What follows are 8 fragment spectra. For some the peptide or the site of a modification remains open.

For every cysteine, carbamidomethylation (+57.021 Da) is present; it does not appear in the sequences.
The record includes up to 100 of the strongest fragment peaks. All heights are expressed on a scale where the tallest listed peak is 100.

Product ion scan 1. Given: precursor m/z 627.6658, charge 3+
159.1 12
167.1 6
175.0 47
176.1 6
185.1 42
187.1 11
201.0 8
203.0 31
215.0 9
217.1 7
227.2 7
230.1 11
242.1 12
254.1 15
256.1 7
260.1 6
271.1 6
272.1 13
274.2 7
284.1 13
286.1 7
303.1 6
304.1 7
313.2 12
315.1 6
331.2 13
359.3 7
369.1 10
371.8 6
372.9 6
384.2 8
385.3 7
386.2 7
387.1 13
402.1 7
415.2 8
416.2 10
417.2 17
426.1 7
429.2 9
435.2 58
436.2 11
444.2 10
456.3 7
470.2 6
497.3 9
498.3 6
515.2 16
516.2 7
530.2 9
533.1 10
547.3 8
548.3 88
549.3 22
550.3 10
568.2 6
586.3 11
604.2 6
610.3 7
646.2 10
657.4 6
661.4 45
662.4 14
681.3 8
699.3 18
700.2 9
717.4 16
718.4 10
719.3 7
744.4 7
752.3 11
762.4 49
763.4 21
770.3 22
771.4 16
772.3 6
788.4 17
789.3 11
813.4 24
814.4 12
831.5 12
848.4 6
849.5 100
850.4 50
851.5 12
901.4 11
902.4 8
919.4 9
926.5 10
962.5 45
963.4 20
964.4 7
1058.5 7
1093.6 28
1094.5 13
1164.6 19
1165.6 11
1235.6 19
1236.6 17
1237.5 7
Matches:
#1 AMTTGAIAAMLSTILYSR[Label:13C(6)15N(4)], confident, 99%
PTMs: a heavy SILAC label on R18; Theoretical neutral mass: 1879.9775 Da; Explained intensity: 67%
Fragment assignments:
ion	m/z
y7	849.5
y4	548.3
y3	435.2
y7 13C	850.4
y6	762.4
a2	175.0
y5	661.4
y8	962.5
y1	185.1
b2	203.0
y9	1093.6
b9-18	770.3
y4 13C	549.3
y6 13C	763.4
y8 13C	963.4
y11	1235.6
y10	1164.6
y3-18	417.2
b9	788.4
y11 13C	1236.6
b8	717.4
b6-18	515.2
y2-18	254.1
y5 13C	662.4
y5^2	331.2
y9 13C	1094.5
y2	272.1
b4-18	387.1
b10-18	901.4
y3 13C	436.2
y10 13C	1165.6
b6	533.1
b5-18	444.2
b7	646.2
b10	919.4
y4-18	530.2
y9^2	547.3
b10-18 13C	902.4
b3-18	286.1
b3	304.1
y6-18	744.4
b6-18 13C	516.2
y1-18	167.1

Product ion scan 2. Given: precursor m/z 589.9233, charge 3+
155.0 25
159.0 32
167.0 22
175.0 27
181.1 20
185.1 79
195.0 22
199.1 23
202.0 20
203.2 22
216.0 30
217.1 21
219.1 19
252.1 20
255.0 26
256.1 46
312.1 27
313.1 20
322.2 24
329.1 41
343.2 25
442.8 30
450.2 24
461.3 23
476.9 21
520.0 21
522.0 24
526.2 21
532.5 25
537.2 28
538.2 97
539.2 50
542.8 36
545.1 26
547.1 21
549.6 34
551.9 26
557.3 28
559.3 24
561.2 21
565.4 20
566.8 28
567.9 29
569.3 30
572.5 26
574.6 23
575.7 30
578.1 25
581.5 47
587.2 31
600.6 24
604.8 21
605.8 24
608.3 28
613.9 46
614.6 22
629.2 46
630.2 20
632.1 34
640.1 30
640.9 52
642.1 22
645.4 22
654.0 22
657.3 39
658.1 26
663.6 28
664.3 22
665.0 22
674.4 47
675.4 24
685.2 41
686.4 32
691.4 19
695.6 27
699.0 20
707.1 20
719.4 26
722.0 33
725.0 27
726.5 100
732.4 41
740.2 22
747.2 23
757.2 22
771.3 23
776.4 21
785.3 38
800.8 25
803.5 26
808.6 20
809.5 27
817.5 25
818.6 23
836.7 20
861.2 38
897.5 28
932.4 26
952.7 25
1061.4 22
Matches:
#1 GTDSQAM[Oxidation]EEEK[Label:13C(6)15N(2)]PEGHV, confident, 99%
PTMs: oxidation on M7 and a heavy SILAC label on K11; Theoretical neutral mass: 1766.7509 Da; Explained intensity: 16%
Fragment assignments:
ion	m/z
y5	538.2
y6	674.4
b3-18	256.1
b2	159.0
y11^2	640.1
y3	312.1
y2	255.0
y8	932.4
y7	803.5
y6 13C	675.4
y9	1061.4
b12^2	664.3
y10^2	604.8
b7	707.1

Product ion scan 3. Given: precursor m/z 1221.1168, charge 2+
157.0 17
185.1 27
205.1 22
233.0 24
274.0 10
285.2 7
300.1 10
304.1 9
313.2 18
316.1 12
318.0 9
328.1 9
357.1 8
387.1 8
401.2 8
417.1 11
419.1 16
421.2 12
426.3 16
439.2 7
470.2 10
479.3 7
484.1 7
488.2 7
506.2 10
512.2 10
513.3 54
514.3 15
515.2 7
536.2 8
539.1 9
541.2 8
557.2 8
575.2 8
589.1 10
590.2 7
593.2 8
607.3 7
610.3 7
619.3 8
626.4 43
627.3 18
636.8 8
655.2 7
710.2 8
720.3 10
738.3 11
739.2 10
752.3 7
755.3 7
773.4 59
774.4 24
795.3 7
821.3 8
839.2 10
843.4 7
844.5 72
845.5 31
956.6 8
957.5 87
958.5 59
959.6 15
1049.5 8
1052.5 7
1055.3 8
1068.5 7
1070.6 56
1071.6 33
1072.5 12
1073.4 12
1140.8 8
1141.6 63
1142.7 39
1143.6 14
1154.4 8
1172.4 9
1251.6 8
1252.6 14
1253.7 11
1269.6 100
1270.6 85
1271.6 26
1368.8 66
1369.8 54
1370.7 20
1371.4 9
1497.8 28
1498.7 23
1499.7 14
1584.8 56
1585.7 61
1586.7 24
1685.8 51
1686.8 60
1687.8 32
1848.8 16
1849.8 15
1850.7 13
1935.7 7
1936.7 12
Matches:
#1 TMADSSYTSEVQAILAFLSLQR[Label:13C(6)15N(4)], confident, 99%
PTMs: a heavy SILAC label on R22; Theoretical neutral mass: 2440.2183 Da; Explained intensity: 74%
Fragment assignments:
ion	m/z
y11	1269.6
y8	957.5
y11 13C	1270.6
y7	844.5
y12	1368.8
y10	1141.6
y14 13C	1585.7
y15 13C	1686.8
y6	773.4
y8 13C	958.5
y9	1070.6
y14	1584.8
y12 13C	1369.8
y4	513.3
y15	1685.8
y5	626.4
y10 13C	1142.7
y9 13C	1071.6
y7 13C	845.5
y13	1497.8
y1	185.1
b2	233.0
y6 13C	774.4
y13 13C	1498.7
a2	205.1
y2	313.2
y5 13C	627.3
y3	426.3
b4	419.1
y4 13C	514.3
y11-17	1252.6
b10	1073.4
y11-17 13C	1253.7
b7-18	738.3
b5	506.2
b8-18	839.2
b3	304.1
b13	1371.4
b11	1172.4
b6-18	575.2
b6	593.2
y11-18	1251.6
b4-18	401.2
b10-18	1055.3
b11-18	1154.4
b5-18	488.2
y15^2	843.4
y6-18	755.3
y9-18	1052.5

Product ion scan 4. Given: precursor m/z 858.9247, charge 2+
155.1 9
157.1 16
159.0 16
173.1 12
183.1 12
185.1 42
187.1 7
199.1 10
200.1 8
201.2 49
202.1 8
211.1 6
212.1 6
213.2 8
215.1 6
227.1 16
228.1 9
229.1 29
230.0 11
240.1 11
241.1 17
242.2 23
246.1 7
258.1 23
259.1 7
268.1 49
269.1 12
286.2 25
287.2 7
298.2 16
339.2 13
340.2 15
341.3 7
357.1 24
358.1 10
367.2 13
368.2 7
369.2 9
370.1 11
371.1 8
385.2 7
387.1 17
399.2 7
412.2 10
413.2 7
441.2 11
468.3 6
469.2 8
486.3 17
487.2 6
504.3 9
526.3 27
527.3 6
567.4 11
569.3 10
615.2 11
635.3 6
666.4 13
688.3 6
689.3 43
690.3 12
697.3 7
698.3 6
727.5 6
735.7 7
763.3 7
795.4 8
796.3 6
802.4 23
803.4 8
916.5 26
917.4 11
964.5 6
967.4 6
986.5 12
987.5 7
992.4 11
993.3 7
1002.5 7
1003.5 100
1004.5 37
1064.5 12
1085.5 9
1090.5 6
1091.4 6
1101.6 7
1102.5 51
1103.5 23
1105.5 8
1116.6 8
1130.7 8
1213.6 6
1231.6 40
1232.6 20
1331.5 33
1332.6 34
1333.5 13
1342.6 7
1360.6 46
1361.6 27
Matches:
#1 DLQEEVSNLYNNIR[Label:13C(6)15N(4)], confident, 99%
PTMs: a heavy SILAC label on R14; Theoretical neutral mass: 1715.8354 Da; Explained intensity: 52%
Fragment assignments:
ion	m/z
y8	1003.5
y9	1102.5
a2	201.2
y11	1360.6
y5	689.3
y1	185.1
y10	1231.6
y8 13C	1004.5
b2	229.1
y11 13C	1361.6
y4	526.3
y7	916.5
b3	357.1
y9 13C	1103.5
y6	802.4
y10 13C	1232.6
b4	486.3
y2	298.2
b3-18	339.2
y8-17	986.5
y5 13C	690.3
b5	615.2
y7 13C	917.4
y3	412.2
y9-17	1085.5
b4-17	469.2
y6 13C	803.4
b6-17	697.3
y11-18	1342.6
y8-17 13C	987.5
y10-18	1213.6
b4-18	468.3
y4 13C	527.3
b4 13C	487.2
b2-18	211.1

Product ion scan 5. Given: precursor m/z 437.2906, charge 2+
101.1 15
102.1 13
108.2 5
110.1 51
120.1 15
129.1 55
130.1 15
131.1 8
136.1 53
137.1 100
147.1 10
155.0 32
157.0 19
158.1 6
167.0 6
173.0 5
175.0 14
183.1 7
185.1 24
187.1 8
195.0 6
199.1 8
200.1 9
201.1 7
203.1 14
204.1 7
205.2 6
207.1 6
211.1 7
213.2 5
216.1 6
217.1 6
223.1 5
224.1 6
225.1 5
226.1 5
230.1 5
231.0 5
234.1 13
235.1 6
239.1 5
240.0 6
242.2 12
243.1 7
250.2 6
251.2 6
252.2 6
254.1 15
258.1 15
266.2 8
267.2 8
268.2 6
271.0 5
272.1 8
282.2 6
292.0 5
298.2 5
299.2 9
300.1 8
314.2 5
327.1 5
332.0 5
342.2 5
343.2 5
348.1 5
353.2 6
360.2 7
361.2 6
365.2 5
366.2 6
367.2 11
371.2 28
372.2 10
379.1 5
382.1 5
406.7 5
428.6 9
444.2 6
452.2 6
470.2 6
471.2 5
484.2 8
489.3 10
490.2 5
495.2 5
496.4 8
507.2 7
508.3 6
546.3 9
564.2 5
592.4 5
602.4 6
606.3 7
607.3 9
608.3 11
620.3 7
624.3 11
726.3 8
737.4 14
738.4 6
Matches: unidentified

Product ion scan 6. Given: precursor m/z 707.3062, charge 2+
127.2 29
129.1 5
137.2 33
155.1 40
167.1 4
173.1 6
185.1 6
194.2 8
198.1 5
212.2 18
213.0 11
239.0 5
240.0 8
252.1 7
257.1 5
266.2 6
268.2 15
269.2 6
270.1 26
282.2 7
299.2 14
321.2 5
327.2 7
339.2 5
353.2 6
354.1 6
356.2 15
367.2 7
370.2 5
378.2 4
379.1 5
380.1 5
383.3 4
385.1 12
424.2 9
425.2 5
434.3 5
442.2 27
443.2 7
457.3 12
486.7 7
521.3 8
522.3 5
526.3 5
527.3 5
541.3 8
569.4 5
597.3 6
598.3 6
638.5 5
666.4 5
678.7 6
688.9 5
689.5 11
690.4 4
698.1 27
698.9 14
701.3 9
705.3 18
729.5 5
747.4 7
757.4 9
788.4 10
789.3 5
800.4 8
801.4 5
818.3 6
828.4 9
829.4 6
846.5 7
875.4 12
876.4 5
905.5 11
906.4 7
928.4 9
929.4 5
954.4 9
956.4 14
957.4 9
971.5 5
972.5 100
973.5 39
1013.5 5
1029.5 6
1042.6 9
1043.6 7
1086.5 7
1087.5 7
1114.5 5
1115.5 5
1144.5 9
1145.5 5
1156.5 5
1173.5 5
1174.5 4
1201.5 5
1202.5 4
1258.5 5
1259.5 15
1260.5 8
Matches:
#1 GPDGDPSSCGTDLK[Label:13C(6)15N(2)], confident, 99%
PTMs: a heavy SILAC label on K14; Theoretical neutral mass: 1412.5969 Da; Explained intensity: 47%
Fragment assignments:
ion	m/z
y9	972.5
y1 or b2	155.1
y9 13C	973.5
y1-18 or b2-18	137.2
a2	127.2
b5	442.2
b3	270.1
y12 or b13	1259.5
y2	268.2
a4	299.2
y8	875.4
y7	788.4
y11	1144.5
b5-18	424.2
y6	701.3
y9-18	954.4
y5	541.3
b6-18	521.3
y10	1087.5
b3-18	252.1
b4	327.2
b5 13C	443.2
y9^2	486.7
y8 13C	876.4
y7 13C	789.3
y11 13C	1145.5
y3	383.3

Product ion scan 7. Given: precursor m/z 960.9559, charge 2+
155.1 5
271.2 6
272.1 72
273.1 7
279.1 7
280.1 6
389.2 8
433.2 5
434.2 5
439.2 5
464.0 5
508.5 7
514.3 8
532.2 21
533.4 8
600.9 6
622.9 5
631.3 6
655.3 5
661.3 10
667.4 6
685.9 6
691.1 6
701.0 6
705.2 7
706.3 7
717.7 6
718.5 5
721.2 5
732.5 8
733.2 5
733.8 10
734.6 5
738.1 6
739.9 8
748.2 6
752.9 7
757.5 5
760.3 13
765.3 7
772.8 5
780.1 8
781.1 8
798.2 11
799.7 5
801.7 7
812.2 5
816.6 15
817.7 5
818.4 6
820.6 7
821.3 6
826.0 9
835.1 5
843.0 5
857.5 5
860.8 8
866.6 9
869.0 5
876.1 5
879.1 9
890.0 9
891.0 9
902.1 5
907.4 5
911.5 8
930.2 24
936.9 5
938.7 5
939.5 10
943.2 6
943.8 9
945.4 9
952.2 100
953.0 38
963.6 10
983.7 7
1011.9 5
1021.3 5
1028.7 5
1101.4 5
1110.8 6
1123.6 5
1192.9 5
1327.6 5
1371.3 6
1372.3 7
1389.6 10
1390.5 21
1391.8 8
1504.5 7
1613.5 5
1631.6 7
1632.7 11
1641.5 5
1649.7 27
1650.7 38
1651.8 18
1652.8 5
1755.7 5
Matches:
#1 R[Label:13C(6)15N(4)]LHDEK[Label:13C(6)15N(2)]EETAGSYDSR[Label:13C(6)15N(4)], confident, 99%
PTMs: a heavy SILAC label on R1, a heavy SILAC label on K6 and a heavy SILAC label on R16; Theoretical neutral mass: 1919.8968 Da; Explained intensity: 32%
Fragment assignments:
ion	m/z
precursor-18^2	952.2
y2	272.1
b14	1649.7
b4	532.2
b14-17	1632.7
b5	661.3
y12	1389.6
a3	389.2
b4-18	514.3
y13^2	752.9
y7	765.3
b14-18	1631.6
y13	1504.5
y7-17	748.2
y14^2	821.3

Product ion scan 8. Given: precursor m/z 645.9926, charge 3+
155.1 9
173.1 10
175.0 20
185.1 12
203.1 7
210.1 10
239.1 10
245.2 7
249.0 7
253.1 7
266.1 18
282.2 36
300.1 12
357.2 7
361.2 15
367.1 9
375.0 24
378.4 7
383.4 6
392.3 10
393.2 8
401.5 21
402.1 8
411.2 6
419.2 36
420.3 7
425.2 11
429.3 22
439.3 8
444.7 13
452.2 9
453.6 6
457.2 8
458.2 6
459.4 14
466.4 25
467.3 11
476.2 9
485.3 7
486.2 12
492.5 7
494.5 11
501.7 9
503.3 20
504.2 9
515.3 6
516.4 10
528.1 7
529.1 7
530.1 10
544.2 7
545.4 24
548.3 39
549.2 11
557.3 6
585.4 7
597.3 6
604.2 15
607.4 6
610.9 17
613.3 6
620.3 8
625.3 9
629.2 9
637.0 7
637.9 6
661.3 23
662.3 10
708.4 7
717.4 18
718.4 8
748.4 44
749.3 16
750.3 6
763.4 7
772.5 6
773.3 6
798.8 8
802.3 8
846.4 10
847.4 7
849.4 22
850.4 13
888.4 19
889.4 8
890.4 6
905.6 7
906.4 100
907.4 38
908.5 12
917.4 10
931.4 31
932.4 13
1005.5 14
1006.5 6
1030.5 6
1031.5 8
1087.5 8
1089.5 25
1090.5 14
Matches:
#1 K[Label:13C(6)15N(2)]THQPSDEVGTSIEHPR[Label:13C(6)15N(4)], confident, 99%
PTMs: a heavy SILAC label on K1 and a heavy SILAC label on R17; Theoretical neutral mass: 1934.9565 Da; Explained intensity: 47%
Fragment assignments:
ion	m/z
y8	906.4
y6	748.4
y4	548.3
y8 13C	907.4
y2	282.2
y3	419.2
b8	931.4
b8^2	466.4
y5	661.3
y7	849.4
b4 or y9^2	503.3
y13^2	717.4
y6 13C	749.3
y9	1005.5
y7 13C	850.4
b8 13C	932.4
y1	185.1
b4-17	486.2
y4 13C	549.2
y7^2	425.2
y5 13C	662.3
y3^2 or a2	210.1
y11^2	625.3
b7	802.3
b10	1087.5
b3-18	357.2
y3 13C	420.3
b10^2	544.2
b4-18	485.3
b9	1030.5
y9 13C	1006.5

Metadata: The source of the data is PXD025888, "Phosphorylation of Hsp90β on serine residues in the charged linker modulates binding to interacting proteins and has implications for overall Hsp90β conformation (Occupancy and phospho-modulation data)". Source species: Homo sapiens. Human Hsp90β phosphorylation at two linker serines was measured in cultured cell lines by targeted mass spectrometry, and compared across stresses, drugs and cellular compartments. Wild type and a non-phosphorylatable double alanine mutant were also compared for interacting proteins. Instrument for these spectra: Orbitrap Fusion. Fragment tolerance: 0.5 m/z.